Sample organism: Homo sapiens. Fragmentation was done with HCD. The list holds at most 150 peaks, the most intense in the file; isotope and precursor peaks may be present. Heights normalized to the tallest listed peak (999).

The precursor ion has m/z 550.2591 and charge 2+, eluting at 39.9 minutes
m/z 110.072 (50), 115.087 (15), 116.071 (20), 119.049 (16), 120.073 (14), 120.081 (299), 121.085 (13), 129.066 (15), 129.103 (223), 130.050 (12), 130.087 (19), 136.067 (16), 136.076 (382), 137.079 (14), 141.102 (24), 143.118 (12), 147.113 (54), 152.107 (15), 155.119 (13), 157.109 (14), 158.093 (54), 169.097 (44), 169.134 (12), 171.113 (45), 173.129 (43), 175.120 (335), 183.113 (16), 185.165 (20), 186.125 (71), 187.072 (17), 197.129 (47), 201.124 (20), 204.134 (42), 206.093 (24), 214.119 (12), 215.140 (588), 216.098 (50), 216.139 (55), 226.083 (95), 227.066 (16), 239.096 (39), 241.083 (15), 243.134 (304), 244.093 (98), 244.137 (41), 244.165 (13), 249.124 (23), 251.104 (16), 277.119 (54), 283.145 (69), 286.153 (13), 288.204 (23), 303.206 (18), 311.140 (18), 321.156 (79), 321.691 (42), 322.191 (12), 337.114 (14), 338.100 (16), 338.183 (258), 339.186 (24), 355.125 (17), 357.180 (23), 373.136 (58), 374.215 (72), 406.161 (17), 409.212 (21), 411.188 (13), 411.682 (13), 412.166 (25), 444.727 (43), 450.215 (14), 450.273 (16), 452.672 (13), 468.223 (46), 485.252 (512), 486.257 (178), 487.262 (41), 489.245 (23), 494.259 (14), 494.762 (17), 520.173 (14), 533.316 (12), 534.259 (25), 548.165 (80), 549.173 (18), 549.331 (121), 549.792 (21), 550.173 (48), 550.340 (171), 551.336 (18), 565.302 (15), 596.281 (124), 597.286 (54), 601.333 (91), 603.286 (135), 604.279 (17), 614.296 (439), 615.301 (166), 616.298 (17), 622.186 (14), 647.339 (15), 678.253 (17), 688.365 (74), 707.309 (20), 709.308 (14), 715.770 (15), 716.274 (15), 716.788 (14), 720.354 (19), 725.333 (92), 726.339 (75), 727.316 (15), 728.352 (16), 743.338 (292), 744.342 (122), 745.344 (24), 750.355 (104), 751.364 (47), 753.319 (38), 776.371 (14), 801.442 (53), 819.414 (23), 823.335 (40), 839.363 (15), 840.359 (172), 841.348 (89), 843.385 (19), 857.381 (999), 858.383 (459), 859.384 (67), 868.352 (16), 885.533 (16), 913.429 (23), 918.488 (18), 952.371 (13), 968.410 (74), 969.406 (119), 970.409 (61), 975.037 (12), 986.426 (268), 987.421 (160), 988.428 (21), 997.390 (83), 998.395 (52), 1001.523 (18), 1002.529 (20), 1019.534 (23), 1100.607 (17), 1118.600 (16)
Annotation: 120.08: immonium F, 121.09: immonium F isotope, 136.08: immonium Y, 137.08: immonium Y isotope, 157.11: y1-H2O, 158.09: y1-NH3, 175.12: y1, 215.14: a2, 216.10: int. EN-CO, 226.08: int. EN-H2O, 243.13: b2, 244.09: int. EN, 244.14: b2 isotope, 249.12: int. EF-CO, 277.12: int. EF, 283.15: int. FY-CO, 311.14: int. FY, 321.16: y2-NH3, 338.18: y2, 339.19: y2 isotope, 355.13: int. ENE-H2O, 357.18: b3, 373.14: int. ENE, 406.16: int. EEF, 468.22: y3-NH3, 485.25: y3, 486.26: y3 isotope, 487.26: y3 2nd isotope, 596.28: y4-H2O, 597.29: y4-H2O isotope, 614.30: y4, 615.30: y4 isotope, 725.33: y5-H2O, 726.34: y5-H2O isotope, 743.34: y5, 744.34: y5 isotope, 745.34: y5 2nd isotope, 840.36: y6-NH3, 857.38: y6, 858.38: y6 isotope, 859.38: y6 2nd isotope, 968.41: y7-H2O, 969.41: y7-NH3, 970.41: y7-NH3 isotope, 986.43: y7, 987.42: y7 isotope, 988.43: y7 2nd isotope
Plausible peptides:
#1 LENEEFYR (almost certain, 99%)
Modifications: none; Formula: C49H70N12O17; Mass error: +5.0 ppm; Intensity explained: 69%; Bond coverage: 7 of 7; Protein: Carbohydrate sulfotransferase 12 (CHST12, Q9NRB3); Organism: Homo sapiens